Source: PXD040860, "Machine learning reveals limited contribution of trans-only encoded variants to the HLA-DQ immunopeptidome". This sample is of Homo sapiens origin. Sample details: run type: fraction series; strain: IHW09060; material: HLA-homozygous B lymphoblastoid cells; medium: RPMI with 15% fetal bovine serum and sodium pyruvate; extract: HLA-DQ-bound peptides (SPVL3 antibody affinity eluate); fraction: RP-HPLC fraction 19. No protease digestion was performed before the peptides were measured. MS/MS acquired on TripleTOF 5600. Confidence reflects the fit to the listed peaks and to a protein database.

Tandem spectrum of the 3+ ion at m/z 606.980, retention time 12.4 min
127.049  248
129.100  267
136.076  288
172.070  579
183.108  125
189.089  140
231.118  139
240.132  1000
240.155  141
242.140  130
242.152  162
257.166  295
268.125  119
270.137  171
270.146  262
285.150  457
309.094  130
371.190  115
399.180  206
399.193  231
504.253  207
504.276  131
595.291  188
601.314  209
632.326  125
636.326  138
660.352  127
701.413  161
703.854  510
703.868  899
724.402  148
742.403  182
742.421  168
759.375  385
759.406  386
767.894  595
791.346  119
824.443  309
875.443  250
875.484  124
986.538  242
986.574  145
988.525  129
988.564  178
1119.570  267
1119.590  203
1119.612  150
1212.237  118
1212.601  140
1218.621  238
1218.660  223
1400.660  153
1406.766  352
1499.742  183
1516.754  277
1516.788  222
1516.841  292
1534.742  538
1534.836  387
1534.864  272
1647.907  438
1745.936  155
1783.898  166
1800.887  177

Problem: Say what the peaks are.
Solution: 504.276 = y(4) | 632.326 = y(5) | 875.443 = y(7) | 988.525 = y(8) | 1119.570 = y(9) | 1218.621 = y(10) | 660.352 = y(11)++ | 1406.766 = y(12) | 703.868 = y(12)++ | 1534.742 = y(13) | 767.894 = y(13)++ | 1647.907 = y(14) | 824.443 = y(14)++ | 172.070 = b(2) | 285.150 = b(3) | 601.314 = b(6) | 742.403 = y(6)-H2O | 1516.754 = y(13)-H2O | 759.375 = y(13)-NH3++ | 268.125 = b(3)-NH3 | 257.166 = a(3) | 189.089 = int. ST | 231.118 = int. VM | 242.152 = int. IQ

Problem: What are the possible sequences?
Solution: GNIQSTVMLDKQKELD 99%

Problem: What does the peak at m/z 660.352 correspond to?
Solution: m/z 660.352 is due to y(11)++, that is, the last 11 residues (TVMLDKQKELD), charge 2+.